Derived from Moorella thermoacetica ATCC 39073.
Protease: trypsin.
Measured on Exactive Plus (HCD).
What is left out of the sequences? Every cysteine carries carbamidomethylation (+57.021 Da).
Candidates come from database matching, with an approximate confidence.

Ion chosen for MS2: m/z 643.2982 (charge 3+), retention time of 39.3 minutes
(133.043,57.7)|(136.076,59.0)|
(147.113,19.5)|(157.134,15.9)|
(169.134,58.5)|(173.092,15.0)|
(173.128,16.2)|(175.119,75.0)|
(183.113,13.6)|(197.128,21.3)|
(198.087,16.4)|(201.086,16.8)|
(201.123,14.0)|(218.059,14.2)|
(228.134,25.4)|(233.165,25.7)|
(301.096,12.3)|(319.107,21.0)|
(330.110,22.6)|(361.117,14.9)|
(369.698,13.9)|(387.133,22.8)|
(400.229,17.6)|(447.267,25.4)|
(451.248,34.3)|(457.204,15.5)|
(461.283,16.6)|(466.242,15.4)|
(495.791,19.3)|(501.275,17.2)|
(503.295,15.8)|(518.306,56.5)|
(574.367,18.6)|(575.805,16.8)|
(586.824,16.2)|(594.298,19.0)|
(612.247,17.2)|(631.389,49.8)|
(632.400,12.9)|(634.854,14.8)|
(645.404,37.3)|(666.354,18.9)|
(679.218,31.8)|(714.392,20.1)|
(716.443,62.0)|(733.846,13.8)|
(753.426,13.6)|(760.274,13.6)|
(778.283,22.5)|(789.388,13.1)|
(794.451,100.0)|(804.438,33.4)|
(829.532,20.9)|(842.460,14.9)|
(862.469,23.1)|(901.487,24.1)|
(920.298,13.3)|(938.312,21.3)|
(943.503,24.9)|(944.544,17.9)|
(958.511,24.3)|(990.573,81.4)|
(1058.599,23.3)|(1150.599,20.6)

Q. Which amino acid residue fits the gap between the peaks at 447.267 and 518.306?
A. Delta = 71.039; match: alanine (A) (residue mass 71.037).

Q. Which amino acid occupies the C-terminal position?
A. K = lysine.

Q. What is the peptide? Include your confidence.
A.
- CGTCAEVCPVYLASGRK (prob. 99%)

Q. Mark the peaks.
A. 133.04 a1, 136.08 imm Y, 147.11 y1, 169.13 internal PV-CO, 173.09 internal AE-CO, 197.13 internal PV, 201.09 internal AE, 218.06 b2, 301.10 b3-H2O, 319.11 b3, 361.12 internal CAE, 447.27 y4, 495.79 y9^2, 501.28 y5-NH3, 518.31 y5, 575.81 y10^2, 631.39 y6, 679.22 b6, 760.27 b7-H2O, 778.28 b7, 794.45 y7, 920.30 b8-H2O, 938.31 b8, 990.57 y9, 1150.60 y10